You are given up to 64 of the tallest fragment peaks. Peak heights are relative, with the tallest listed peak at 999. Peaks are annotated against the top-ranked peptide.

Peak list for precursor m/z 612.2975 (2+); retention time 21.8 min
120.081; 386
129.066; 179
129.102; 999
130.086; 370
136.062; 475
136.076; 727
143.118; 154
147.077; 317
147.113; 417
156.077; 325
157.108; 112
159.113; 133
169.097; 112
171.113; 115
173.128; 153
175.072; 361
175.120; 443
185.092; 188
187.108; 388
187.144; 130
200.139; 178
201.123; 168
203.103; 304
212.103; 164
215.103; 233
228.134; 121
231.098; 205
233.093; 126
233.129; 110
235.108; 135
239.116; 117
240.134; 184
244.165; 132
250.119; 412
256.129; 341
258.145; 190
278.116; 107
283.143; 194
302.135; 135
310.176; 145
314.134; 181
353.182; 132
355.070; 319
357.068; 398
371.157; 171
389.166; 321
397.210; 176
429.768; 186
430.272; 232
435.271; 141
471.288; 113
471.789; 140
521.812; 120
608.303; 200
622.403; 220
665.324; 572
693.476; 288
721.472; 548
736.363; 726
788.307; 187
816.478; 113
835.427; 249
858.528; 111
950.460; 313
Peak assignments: 147.113 y1 +K; 310.176 y2 +Y; 397.210 y3 +S; 608.303 y5 +PN; 665.324 y6 +G; 736.363 y7 +A; 835.427 y8 +V; 950.460 y9 +D; 175.072 b2 +SS; 389.166 b4 +VD; 129.102 y1-H2O; 130.086 y1-NH3; 256.129 b3-H2O; 371.157 b4-H2O; 147.077 a2; 228.134 int(VAG); 302.135 int(SVD); 136.076 immonium Y
Match: SSVDVAGPNSYK
ID confidence: firm, 99%
Also possible: none in contention
Modifications: none; Mass error: -2.1 ppm; Share of listed intensity explained: 41%; Bond coverage: 9 of 11; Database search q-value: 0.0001; Precursor neutral mass: 1222.580 Da; Residues whose order the peaks leave open: P8-N9

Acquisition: Sample: Mus musculus. The digest was prepared with trypsin. Peptides were fragmented with HCD and the spectra were recorded on Q Exactive HF.